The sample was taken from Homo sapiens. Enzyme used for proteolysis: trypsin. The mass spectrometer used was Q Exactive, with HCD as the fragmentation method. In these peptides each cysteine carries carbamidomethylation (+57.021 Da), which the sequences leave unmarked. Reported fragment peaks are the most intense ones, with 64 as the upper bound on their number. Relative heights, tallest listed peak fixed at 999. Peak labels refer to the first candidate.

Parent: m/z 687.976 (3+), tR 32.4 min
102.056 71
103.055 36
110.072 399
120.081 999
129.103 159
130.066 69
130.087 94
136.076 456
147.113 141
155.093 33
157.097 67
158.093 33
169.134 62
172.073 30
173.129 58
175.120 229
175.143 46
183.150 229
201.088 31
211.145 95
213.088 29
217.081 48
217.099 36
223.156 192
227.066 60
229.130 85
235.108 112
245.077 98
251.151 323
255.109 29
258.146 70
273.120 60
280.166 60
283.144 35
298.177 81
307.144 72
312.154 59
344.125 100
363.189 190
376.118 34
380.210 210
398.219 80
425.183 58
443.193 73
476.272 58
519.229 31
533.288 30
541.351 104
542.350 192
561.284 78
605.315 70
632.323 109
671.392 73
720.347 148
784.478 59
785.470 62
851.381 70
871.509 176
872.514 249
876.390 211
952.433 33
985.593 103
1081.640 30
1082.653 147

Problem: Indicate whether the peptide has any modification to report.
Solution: None to report.

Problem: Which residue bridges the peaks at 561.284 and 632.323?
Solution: They sit 71.039 apart, and that matches alanine (A) (residue mass 71.037).

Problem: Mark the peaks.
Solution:
- E immonium, 102.056
- H immonium, 110.072
- F immonium, 120.081
- y1-H2O, 129.103
- y1-NH3, 130.087
- Y immonium, 136.076
- y1, 147.113
- internal-AE, 201.088
- internal-SE, 217.081
- a2, 223.156
- internal-ED-H2O, 227.066
- internal-YA, 235.108
- internal-ED, 245.077
- b2, 251.151
- y2-H2O, 258.146
- y3, 363.189
- internal-MDE, 376.118
- b3-H2O, 380.210
- b3, 398.219
- y4, 476.272
- a4, 533.288
- b4, 561.284
- y5, 605.315
- b5, 632.323
- y6, 720.347
- y7, 851.381
- b7, 876.390
- y8, 952.433

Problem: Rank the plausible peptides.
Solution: HLFYAEDFSTMDEISEK
Match probability: 0.99

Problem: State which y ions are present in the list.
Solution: y1, y3, y4, y5, y6, y7 and y8.

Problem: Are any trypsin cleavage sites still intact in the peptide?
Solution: Zero missed sites.